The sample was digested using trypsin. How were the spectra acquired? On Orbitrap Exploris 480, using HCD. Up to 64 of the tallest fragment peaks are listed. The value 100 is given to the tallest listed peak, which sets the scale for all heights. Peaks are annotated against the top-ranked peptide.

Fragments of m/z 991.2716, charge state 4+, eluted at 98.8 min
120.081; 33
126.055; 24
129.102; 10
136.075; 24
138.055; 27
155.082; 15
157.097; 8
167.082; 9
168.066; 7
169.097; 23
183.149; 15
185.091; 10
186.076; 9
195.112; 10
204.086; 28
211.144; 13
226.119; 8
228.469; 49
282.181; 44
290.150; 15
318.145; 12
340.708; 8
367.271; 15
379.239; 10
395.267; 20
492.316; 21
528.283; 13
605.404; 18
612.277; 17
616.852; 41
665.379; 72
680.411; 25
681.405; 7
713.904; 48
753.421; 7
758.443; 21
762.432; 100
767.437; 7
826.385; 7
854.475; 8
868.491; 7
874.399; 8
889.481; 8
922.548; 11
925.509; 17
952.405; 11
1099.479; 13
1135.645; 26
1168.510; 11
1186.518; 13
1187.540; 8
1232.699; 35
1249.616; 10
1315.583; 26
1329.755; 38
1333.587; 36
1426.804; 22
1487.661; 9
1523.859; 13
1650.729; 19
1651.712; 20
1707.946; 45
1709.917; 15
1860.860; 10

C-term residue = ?
Arginine (R)

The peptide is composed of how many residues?
37 residues long.

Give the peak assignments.
120.08 is Imm-F | 136.08 is Imm-Y | 155.08 is int(PG) | 157.10 is int(PS-CO) | 167.08 is int(PS-H2O) | 169.10 is int(PA) | 183.15 is int(PL-CO) | 185.09 is int(PS) | 195.11 is int(PP) | 211.14 is int(PL) | 226.12 is int(PQ) | 282.18 is int(LPA) | 318.15 is int(PGY) | 340.71 is y6++ | 395.27 is int(LPAL) | 492.32 is int(PLPAL) | 528.28 is int(PGYPL) | 605.40 is int(PLPALI) | 612.28 is b5 | 616.85 is y12++ | 665.38 is y13++ | 680.41 is y6 | 713.90 is y14++ | 753.42 is y15-H2O++ | 762.43 is y15++ | 767.44 is y7 | 854.48 is y17++ | 868.49 is y8 | 874.40 is b15++ | 925.51 is y9 | 1099.48 is b9 | 1135.65 is y11 | 1168.51 is b10-H2O | 1186.52 is b10 | 1232.70 is y12 | 1315.58 is b11-H2O | 1329.76 is y13 | 1333.59 is b11 | 1426.80 is y14 | 1487.66 is b13 | 1523.86 is y15 | 1650.73 is b14 | 1707.95 is y17 | 1860.86 is b16

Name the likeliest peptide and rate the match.
LTHMEPQDFSFPGYPLPALIPSPPPPPLGTSPPLTPR
ID confidence: high, 99%

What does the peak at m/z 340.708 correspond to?
mz=340.708; ion=y6++; description=the last 6 residues (PPLTPR), charge 2+

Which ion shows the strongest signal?
It is y15++ at m/z 762.432: the last 15 residues (PPPPPLGTSPPLTPR), charge 2+.

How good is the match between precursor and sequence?
The error is +2.1 ppm, given a calculated m/z of 991.2695.

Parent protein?
Zinc finger protein 48 (ZNF48, Q96MX3), residues 379 to 415.